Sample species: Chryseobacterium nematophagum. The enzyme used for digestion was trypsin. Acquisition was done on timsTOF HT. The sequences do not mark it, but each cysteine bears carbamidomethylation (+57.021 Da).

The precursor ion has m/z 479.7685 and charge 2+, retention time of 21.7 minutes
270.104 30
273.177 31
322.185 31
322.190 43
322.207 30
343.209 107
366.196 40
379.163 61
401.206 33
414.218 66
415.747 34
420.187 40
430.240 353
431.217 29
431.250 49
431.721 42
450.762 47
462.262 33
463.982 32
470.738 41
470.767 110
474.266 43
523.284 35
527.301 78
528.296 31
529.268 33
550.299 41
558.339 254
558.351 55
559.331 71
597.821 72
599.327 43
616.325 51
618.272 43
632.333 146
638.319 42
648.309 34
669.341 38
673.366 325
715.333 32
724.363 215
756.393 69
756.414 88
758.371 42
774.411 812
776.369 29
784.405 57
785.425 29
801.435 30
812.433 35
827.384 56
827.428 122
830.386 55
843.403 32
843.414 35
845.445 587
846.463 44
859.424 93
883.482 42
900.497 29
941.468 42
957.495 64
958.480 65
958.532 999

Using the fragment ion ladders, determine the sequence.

Neutral precursor mass: 957.522 Da, from m/z 479.7685 at charge 2+.

Reading from the C-terminal end, the y series starts at water plus a proton (19.018):
y(n) 343.209: +324.191 = an open gap
y(n) 430.240: +87.031 = S
y(n) 558.339: +128.099 = K
y(n) 673.366: +115.027 = D
y(n) 774.411: +101.045 = T
y(n) 845.445: +71.034 = A
From the last y ion to the intact peptide (MH+): 113.08 = L/I

b-ion series, N-terminus onward, starting at 1.007 (a proton):
b(n) 401.206: +400.199 = an open gap
b(n) 616.325: +215.119 = tentatively K + S, order unknown
b(n) 784.405: +168.080 = tentatively A + P, order unknown
From the end of the b ladder to the whole peptide (MH+, less water): 156.11 = R

The steps fix LATDKS[gap 168.080]R, where a mass stands for residues that they leave open. L is written for L/I.

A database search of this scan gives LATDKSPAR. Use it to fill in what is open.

PA accounts for the 168.080 gap (calc. 168.090).
Peptide mass: 957.524 Da (calculated).

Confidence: firm, 99%
Fragment assignments:
343.209,y3
430.240,y4
558.339,y5
673.366,y6
774.411,y7
845.445,y8
401.206,b4
616.325,b6
784.405,b8
756.393,y7-H2O
827.428,y8-H2O
414.218,y8-H2O(2+)
470.767,p-H2O(2+)
958.532,p